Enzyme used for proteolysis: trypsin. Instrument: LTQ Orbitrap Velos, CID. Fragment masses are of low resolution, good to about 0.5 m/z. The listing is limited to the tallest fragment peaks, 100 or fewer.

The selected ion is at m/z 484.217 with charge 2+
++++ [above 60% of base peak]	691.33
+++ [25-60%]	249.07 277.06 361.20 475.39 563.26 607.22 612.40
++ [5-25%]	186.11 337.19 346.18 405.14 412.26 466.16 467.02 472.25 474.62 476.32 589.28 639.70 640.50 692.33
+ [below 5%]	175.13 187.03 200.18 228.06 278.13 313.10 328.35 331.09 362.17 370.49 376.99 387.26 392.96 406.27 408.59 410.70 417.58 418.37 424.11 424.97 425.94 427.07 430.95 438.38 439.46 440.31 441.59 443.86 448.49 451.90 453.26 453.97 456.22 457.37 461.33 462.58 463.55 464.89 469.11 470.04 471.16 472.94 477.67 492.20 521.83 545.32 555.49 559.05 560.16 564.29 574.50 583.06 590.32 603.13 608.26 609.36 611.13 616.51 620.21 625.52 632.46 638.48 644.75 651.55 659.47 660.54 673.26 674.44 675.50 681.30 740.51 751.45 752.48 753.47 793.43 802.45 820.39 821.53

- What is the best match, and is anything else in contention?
  FEQSDWR (99%)

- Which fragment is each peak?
  y1 at 175.13, a2 at 249.07, b2 at 277.06, y5-H2O^2 at 337.19, y5^2 at 346.18, y2 at 361.20, y2 iso1 at 362.17, b3 at 405.14, b3 iso1 at 406.27, y6^2 at 410.70, p-H2O^2 at 475.39, y4 at 563.26, y4 iso1 at 564.29, b5-H2O at 589.28, b5 at 607.22, b5 iso1 at 608.26, y5-H2O at 673.26, y5 at 691.33, y5 iso1 at 692.33, y6 at 820.39, y6 iso1 at 821.53